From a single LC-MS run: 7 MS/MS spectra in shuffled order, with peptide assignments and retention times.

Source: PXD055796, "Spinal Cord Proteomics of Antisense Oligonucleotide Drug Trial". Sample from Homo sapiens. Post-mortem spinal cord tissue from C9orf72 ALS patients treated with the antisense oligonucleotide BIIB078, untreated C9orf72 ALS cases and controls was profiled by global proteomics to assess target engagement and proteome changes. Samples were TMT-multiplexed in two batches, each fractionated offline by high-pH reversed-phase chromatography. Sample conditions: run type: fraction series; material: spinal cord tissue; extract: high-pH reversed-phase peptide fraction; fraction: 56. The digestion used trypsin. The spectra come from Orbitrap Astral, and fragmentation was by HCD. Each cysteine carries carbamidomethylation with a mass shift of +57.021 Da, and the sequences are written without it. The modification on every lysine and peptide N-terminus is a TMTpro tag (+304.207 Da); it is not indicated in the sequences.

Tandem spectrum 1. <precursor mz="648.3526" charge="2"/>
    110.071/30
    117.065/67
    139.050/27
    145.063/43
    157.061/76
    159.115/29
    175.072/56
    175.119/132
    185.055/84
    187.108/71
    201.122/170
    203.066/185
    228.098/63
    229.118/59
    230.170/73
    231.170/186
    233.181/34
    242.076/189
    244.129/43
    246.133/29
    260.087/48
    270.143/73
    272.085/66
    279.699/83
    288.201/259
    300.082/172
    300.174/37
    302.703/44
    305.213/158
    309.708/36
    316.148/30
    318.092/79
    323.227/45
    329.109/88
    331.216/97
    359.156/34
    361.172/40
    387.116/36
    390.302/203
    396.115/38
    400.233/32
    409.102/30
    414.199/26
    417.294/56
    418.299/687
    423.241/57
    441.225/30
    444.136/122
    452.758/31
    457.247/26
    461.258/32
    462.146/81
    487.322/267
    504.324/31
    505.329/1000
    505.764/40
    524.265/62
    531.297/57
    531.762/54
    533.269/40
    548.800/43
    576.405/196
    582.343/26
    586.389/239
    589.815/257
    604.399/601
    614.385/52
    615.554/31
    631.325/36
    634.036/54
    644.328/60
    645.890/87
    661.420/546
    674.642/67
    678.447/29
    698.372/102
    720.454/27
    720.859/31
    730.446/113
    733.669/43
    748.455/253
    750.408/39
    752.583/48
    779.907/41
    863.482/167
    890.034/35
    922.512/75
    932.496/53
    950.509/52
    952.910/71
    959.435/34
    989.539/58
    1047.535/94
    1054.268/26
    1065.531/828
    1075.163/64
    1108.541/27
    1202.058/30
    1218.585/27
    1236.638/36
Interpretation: ISVGSDSDLV (very strong, 99%)
Peak annotations:
mz,ion
231.170,y2 +LV
418.299,b1 +I
505.329,b2 +S
604.399,b3 +V
661.420,b4 +G
748.455,b5 +S
863.482,b6 +D
950.509,b7 +S
1065.531,b8 +D
487.322,b2-H2O
586.389,b3-H2O
730.446,b5-H2O
932.496,b7-H2O
1047.535,b8-H2O
390.302,a1
576.405,a3
720.454,a5
922.512,a7
175.072,int. SD-CO
185.055,int. SD-H2O
187.108,int. SV
201.122,int. DL-CO
203.066,int. SD
229.118,int. DL
242.076,int. GSD-H2O
244.129,int. SVG
260.087,int. GSD
300.082,int. DSD-H2O
316.148,int. SDL
318.092,int. DSD
359.156,int. VGSD
305.213,intact tag
Recorded at 9.3 min

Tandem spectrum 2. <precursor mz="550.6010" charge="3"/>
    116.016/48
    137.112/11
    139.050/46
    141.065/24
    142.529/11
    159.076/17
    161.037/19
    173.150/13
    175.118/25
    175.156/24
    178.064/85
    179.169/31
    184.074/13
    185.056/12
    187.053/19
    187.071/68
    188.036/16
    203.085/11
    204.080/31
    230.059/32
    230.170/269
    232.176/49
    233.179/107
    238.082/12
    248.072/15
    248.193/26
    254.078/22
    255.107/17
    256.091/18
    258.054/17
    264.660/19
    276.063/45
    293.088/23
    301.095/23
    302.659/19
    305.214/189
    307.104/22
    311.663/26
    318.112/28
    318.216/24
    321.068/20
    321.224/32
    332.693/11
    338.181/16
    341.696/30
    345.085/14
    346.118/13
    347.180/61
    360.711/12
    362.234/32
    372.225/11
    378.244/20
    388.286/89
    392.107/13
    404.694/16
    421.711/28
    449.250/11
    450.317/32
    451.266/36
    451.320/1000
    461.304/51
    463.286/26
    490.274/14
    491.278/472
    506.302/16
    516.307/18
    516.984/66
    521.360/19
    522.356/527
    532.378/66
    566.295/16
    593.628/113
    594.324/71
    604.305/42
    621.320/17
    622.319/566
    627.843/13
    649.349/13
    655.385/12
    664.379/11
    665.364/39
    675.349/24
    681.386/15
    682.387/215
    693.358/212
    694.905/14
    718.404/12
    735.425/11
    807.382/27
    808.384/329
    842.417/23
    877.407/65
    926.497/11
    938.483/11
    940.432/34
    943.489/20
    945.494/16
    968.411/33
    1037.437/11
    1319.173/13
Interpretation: GEMADCCAK (very strong, 99%)
Peak annotations:
mz,ion
451.320,y1 +K
522.356,y2 +A
682.387,y3 +C
341.696,y3++
842.417,y4 +C
421.711,y4++
362.234,b1 +G
491.278,b2 +E
622.319,b3 +M
693.358,b4 +A
808.384,b5 +D
968.411,b6 +C
664.379,y3-H2O
665.364,y3-NH3
604.305,b3-H2O
675.349,b4-H2O
463.286,a2
594.324,a3
159.076,int. AD-CO
187.071,int. AD
203.085,int. MA
248.072,int. DC-CO
276.063,int. DC
318.112,int. MAD
321.068,int. CC
392.107,int. CCA
305.214,intact tag
Recorded at 2.1 min

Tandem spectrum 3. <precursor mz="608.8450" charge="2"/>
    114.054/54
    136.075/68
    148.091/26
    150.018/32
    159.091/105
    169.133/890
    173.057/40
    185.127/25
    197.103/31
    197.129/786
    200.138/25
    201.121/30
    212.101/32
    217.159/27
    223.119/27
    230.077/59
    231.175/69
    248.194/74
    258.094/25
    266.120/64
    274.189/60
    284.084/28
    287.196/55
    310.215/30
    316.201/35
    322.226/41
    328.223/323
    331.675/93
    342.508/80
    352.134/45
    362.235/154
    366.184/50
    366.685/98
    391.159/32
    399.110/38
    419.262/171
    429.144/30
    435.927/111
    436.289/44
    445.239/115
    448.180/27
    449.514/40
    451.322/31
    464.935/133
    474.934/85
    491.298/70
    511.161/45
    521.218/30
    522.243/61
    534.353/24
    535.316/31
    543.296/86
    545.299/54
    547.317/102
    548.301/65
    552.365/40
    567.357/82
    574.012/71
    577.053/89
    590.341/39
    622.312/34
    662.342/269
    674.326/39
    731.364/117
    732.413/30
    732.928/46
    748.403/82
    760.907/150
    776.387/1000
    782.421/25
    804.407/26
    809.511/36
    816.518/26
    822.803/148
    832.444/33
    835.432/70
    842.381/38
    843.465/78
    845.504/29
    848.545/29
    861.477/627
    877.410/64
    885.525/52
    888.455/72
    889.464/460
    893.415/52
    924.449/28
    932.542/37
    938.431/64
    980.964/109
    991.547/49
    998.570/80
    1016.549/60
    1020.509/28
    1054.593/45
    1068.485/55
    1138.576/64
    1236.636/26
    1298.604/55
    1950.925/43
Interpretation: GGQDNIPVL (very strong, 99%)
Peak annotations:
mz,ion
328.223,y3 +PVL
362.235,b1 +G
419.262,b2 +G
547.317,b3 +Q
662.342,b4 +D
776.387,b5 +N
889.464,b6 +I
861.477,a6
Recorded at 8.8 min

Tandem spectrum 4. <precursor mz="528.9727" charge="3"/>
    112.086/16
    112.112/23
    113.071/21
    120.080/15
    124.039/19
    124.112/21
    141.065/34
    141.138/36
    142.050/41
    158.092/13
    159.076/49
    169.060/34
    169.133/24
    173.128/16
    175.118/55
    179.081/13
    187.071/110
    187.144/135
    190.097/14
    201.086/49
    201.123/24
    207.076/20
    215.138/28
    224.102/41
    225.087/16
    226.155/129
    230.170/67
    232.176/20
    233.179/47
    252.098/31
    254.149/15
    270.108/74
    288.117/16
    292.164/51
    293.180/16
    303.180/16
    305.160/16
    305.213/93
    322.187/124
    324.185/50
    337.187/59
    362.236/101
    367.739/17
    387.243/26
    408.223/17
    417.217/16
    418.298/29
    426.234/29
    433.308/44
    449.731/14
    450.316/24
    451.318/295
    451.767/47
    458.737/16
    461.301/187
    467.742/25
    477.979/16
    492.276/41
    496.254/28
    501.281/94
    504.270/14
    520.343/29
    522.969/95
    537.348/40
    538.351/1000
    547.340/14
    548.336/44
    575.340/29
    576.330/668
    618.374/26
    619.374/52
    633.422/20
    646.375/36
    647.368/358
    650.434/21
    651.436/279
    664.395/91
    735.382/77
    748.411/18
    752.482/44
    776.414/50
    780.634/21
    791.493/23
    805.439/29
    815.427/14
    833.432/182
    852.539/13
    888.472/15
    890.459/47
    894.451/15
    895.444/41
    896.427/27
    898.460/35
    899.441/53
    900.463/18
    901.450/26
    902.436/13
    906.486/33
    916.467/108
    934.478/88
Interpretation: GVDAQ(deam)GTLSK (very strong, 99%)
Peak annotations:
mz,ion
451.318,y1 +K
538.351,y2 +S
651.436,y3 +L
752.482,y4 +T
362.236,b1 +G
461.301,b2 +V
576.330,b3 +D
647.368,b4 +A
776.414,b5 +Q(deam)
833.432,b6 +G
934.478,b7 +T
520.343,y2-H2O
633.422,y3-H2O
367.739,y4-H2O++
791.493,y5-H2O
815.427,b6-H2O
916.467,b7-H2O
433.308,a2
548.336,a3
619.374,a4
748.411,a5
805.439,a6
906.486,a7
522.969,precursor-H2O+++
141.065,int. GT-H2O
159.076,int. GT
173.128,int. LS-CO
187.071,int. DA
187.144,int. TL-CO
201.086,int. AQ(deam)
201.123,int. LS
215.138,int. TL
270.108,int. Q(deam)GT-H2O
288.117,int. Q(deam)GT
305.213,intact tag
Recorded at 3.6 min

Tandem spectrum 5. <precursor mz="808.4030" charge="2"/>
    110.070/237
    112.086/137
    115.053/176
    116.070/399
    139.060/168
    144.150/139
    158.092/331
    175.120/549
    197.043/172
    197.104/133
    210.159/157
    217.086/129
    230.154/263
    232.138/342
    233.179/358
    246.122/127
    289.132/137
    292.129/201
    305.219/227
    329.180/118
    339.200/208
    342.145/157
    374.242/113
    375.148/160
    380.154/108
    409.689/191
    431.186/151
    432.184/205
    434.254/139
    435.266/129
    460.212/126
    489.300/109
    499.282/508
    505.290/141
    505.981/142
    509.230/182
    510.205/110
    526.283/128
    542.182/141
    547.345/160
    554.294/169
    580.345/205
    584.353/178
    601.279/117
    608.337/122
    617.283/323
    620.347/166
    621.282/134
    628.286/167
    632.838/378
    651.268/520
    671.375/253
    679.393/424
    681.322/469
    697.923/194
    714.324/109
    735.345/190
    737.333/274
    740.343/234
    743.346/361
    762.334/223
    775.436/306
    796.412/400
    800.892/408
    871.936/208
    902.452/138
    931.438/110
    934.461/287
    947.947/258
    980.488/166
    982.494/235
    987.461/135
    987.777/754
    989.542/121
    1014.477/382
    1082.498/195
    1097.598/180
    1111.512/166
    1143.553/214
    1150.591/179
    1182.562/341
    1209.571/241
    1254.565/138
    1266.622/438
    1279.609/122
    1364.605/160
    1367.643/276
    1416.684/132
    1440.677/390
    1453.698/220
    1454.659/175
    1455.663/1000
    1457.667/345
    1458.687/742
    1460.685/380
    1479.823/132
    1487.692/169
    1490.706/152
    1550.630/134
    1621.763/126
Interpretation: EAYQWSVSEGR (very strong, 99%)
Peak annotations:
mz,ion
175.120,y1 +R
232.138,y2 +G
1111.512,y9
1182.562,y10 +A
434.254,b1 +E
505.290,b2 +A
796.412,b4 +YQ
982.494,b5 +W
158.092,y1-NH3
431.186,y4-NH3
617.283,y6-NH3
931.438,y8-NH3
1150.591,b7-H2O
1367.643,b9-NH3
112.086,imm(R-NH3)
Recorded at 4.2 min

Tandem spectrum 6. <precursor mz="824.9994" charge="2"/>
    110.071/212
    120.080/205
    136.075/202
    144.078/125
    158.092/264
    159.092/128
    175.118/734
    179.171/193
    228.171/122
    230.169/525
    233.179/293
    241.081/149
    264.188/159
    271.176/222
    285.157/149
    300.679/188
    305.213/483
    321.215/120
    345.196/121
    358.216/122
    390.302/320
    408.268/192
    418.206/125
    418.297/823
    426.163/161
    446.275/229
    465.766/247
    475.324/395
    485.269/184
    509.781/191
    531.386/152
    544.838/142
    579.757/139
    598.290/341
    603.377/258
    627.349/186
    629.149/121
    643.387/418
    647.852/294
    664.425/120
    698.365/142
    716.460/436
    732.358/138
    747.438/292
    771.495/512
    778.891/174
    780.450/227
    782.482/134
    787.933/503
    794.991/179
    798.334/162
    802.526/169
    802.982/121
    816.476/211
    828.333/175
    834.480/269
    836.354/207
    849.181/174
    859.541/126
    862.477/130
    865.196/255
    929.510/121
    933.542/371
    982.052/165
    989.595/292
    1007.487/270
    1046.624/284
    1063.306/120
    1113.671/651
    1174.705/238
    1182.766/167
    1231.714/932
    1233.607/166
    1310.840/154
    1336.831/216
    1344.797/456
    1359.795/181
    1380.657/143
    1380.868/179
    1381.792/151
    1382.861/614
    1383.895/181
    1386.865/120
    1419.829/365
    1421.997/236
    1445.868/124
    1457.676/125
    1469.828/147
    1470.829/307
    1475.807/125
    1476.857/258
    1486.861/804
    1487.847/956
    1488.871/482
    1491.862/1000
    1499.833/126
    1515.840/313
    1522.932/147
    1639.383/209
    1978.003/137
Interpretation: IGQIVSSITASLR (very strong, 99%)
Peak annotations:
mz,ion
175.118,y1 +R
446.275,y4 +ASL
747.438,y7 +SIT
834.480,y8 +S
933.542,y9 +V
1046.624,y10 +I
1231.714,y12 +GQ
418.297,b1 +I
475.324,b2 +G
603.377,b3 +Q
716.460,b4 +I
989.595,b7 +VSS
158.092,y1-NH3
271.176,y2-NH3
643.387,y6-NH3
390.302,a1
816.476,precursor-NH3++
305.213,intact tag
Recorded at 14.7 min

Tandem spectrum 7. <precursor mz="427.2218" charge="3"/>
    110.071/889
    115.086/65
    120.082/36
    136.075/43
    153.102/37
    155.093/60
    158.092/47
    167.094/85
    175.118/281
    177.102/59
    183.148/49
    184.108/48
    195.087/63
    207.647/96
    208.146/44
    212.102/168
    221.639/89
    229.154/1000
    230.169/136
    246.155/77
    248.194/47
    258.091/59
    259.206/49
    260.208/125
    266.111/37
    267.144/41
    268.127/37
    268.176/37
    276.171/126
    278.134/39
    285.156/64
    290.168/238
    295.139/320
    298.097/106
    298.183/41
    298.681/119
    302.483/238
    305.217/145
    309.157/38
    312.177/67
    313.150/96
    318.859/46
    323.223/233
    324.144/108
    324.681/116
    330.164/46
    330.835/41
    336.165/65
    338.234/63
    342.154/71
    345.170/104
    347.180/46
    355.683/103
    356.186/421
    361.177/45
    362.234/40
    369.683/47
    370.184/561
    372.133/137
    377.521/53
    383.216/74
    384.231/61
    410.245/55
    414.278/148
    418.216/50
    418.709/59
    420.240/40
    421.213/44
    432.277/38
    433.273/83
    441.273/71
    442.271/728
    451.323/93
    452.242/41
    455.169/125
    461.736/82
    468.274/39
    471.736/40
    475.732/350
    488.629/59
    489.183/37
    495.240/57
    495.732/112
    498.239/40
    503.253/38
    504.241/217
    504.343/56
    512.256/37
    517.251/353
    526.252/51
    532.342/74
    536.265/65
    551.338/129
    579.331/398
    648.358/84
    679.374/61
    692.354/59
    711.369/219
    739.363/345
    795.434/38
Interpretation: HHCPNTPI (strong, 90%)
Peak annotations:
mz,ion
229.154,y2 +PI
442.271,b1 +H
221.639,b1++
579.331,b2 +H
290.168,b2++
739.363,b3 +C
370.184,b3++
418.709,b4++ +P
475.732,b5++ +N
526.252,b6++ +T
361.177,b3-H2O++
517.251,b6-H2O++
414.278,a1
551.338,a2
711.369,a3
421.213,precursor-H2O+++
184.108,int. PN-CO
212.102,int. PN
258.091,int. CP
295.139,int. PNT-H2O
298.097,int. HC
313.150,int. PNT
372.133,int. CPN
110.071,imm(H)
Recorded at 1.5 min